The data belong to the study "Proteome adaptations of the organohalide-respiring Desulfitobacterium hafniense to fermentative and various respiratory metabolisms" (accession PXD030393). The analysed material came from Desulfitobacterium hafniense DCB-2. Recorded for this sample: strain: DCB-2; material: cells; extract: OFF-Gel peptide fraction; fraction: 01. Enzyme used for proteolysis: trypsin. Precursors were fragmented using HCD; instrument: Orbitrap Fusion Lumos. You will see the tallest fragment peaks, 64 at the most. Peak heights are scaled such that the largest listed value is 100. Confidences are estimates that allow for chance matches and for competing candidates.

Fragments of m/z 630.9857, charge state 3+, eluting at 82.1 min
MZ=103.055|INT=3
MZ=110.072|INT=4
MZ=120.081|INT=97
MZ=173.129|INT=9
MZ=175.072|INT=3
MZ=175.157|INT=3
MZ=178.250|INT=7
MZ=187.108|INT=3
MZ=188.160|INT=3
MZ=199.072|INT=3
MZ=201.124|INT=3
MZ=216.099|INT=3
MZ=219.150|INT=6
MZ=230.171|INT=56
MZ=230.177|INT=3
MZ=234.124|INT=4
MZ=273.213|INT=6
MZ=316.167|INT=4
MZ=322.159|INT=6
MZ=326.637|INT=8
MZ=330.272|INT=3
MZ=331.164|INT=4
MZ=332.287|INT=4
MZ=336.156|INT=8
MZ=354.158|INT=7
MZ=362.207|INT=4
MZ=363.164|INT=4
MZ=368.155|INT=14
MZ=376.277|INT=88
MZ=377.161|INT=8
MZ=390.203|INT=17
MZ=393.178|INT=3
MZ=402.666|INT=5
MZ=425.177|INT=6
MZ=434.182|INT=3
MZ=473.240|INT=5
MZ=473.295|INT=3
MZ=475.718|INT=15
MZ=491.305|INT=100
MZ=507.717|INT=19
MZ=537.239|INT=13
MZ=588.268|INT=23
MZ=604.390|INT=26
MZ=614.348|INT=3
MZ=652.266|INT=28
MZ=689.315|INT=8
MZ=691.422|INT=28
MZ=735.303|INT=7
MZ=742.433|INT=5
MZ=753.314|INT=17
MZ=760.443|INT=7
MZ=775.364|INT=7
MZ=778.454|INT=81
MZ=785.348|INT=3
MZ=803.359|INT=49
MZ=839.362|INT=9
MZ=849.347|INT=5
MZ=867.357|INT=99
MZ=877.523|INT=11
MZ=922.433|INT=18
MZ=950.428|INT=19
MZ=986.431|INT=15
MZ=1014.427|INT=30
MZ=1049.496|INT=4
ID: [TMT6plex]-C[Carbamidomethyl]M[Oxidation]DTNFVSSIDK[TMT6plex]
Estimated probability: 99%
Other candidates: -
Calculated monoisotopic mass: 1889.9269 Da | Precursor mass error: +4.4 ppm | Cleavages seen: 11 of 11 | Protein: Uncharacterized protein (Dhaf_3640, B8FQX0) | Location: 8-19 | Protein's organism: Desulfitobacterium hafniense | Neutral mass: 1889.935 Da | Order not shown by the fragments: none
Peak assignments:
MZ=103.055|INT=3 unassigned
MZ=110.072|INT=4 unassigned
MZ=120.081|INT=97 immonium F
MZ=173.129|INT=9 int SI-CO
MZ=175.072|INT=3 int SS
MZ=175.157|INT=3 unassigned
MZ=178.250|INT=7 unassigned
MZ=187.108|INT=3 int VS
MZ=188.160|INT=3 unassigned
MZ=199.072|INT=3 unassigned
MZ=201.124|INT=3 int SI
MZ=216.099|INT=3 int TN
MZ=219.150|INT=6 unassigned
MZ=230.171|INT=56 cleaved tag
MZ=230.177|INT=3 unassigned
MZ=234.124|INT=4 unassigned
MZ=273.213|INT=6 unassigned
MZ=316.167|INT=4 unassigned
MZ=322.159|INT=6 unassigned
MZ=326.637|INT=8 unassigned
MZ=330.272|INT=3 unassigned
MZ=331.164|INT=4 unassigned
MZ=332.287|INT=4 unassigned
MZ=336.156|INT=8 unassigned
MZ=354.158|INT=7 unassigned
MZ=362.207|INT=4 a1+
MZ=363.164|INT=4 unassigned
MZ=368.155|INT=14 unassigned
MZ=376.277|INT=88 y1+
MZ=377.161|INT=8 unassigned
MZ=390.203|INT=17 b1+
MZ=393.178|INT=3 unassigned
MZ=402.666|INT=5 unassigned
MZ=425.177|INT=6 unassigned
MZ=434.182|INT=3 unassigned
MZ=473.240|INT=5 b2-CH4SO+
MZ=473.295|INT=3 y2-H2O+
MZ=475.718|INT=15 unassigned
MZ=491.305|INT=100 y2+
MZ=507.717|INT=19 unassigned
MZ=537.239|INT=13 b2+
MZ=588.268|INT=23 b3-CH4SO+
MZ=604.390|INT=26 y3+
MZ=614.348|INT=3 unassigned
MZ=652.266|INT=28 b3+
MZ=689.315|INT=8 b4-CH4SO+
MZ=691.422|INT=28 y4+
MZ=735.303|INT=7 b4-H2O+
MZ=742.433|INT=5 unassigned
MZ=753.314|INT=17 b4+
MZ=760.443|INT=7 y5-H2O+
MZ=775.364|INT=7 unassigned
MZ=778.454|INT=81 y5+
MZ=785.348|INT=3 unassigned
MZ=803.359|INT=49 b5-CH4SO+
MZ=839.362|INT=9 a5+
MZ=849.347|INT=5 b5-H2O+
MZ=867.357|INT=99 b5+
MZ=877.523|INT=11 y6+
MZ=922.433|INT=18 unassigned
MZ=950.428|INT=19 b6-CH4SO+
MZ=986.431|INT=15 a6+
MZ=1014.427|INT=30 b6+
MZ=1049.496|INT=4 b7-CH4SO+